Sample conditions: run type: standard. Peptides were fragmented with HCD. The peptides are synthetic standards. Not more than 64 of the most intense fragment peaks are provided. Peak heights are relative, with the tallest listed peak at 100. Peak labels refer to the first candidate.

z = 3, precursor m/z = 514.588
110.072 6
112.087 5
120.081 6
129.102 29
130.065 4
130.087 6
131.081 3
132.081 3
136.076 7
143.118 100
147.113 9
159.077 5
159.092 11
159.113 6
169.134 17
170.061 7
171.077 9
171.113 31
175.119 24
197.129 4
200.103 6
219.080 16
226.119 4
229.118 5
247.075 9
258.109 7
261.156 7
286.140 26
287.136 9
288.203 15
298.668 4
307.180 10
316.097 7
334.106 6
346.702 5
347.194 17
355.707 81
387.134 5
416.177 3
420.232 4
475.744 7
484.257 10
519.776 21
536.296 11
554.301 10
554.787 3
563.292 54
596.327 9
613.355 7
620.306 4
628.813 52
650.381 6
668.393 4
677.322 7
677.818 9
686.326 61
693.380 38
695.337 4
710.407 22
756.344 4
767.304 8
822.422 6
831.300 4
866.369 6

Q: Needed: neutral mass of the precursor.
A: Multiplying (m/z − 1.00728) by 3 gives a neutral mass of 1540.742 Da.

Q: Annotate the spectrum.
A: 175.119: y1 +R, 613.355: y5, 307.180: y5++, 710.407: y6 +P, 355.707: y6++, 420.232: y7++ +E, 484.257: y8++ +Q, 519.776: y9++ +A, 563.292: y10++ +S, 628.813: y11++ +M, 686.326: y12++ +D, 171.113: b2 +GL, 286.140: b3 +D, 596.327: y5-NH3, 298.668: y5-NH3++, 693.380: y6-NH3, 347.194: y6-NH3++, 822.422: y7-NH3, 475.744: y8-NH3++, 677.322: y12-H2O++, 677.818: y12-NH3++, 143.118: a2, 131.081: SA-CO internal, 159.077: SA internal, 200.103: AQ internal, 219.080: MS internal, 226.119: PQ internal, 229.118: LD internal, 247.075: DM internal, 258.109: QE internal, 287.136: SAQ internal, 316.097: DMS-H2O internal, 334.106: DMS internal, 416.177: SAQE internal, 536.296: PPQGR internal, 112.087: immonium R-NH3

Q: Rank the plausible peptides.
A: GLDMSAQEPPQGRR
Probability: 99%
Alternatives: -